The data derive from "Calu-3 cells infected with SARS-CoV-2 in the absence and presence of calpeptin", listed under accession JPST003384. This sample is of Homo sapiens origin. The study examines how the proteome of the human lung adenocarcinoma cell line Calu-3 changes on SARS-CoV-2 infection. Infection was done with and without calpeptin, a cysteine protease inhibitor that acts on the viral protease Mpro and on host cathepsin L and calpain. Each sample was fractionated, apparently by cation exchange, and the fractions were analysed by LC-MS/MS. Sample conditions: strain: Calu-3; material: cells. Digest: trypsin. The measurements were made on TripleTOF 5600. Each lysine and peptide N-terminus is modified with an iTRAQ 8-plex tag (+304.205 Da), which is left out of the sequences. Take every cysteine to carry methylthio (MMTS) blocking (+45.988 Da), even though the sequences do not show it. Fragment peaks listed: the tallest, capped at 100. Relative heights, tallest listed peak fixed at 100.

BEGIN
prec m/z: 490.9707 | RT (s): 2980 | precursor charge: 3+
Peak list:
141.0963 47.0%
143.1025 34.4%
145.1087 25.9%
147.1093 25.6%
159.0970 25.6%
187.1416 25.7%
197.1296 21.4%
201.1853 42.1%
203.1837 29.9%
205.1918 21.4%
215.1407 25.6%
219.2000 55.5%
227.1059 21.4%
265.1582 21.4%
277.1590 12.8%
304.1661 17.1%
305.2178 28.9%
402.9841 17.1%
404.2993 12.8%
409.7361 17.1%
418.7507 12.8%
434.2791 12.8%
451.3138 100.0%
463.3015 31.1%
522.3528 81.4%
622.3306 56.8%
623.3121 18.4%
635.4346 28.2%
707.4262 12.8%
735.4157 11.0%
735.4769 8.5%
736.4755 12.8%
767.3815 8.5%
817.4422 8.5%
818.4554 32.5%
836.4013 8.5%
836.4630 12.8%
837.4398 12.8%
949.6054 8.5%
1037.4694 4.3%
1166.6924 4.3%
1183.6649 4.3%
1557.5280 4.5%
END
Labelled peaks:
451.3138 → y1
522.3528 → y2
635.4346 → y3
736.4755 → y4
622.3306 → b2
735.4157 → b3
836.4630 → b4
818.4554 → b4-18
463.3015 → a1
707.4262 → a3
Proposed peptide: WMLTLAK
Assignment confidence: firm, 99%
Modified residues: only the fixed ones; Elemental formula: C55[13C]14H115N15[15N]2O15S; Error: +0.9 ppm; Intensity explained: 37%; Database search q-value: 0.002; Protein match: 2',3'-cyclic-nucleotide 3'-phosphodiesterase (CNP, P09543); Organism: Homo sapiens; Neutral mass: 1469.890 Da; Order not shown by the fragments: W1-M2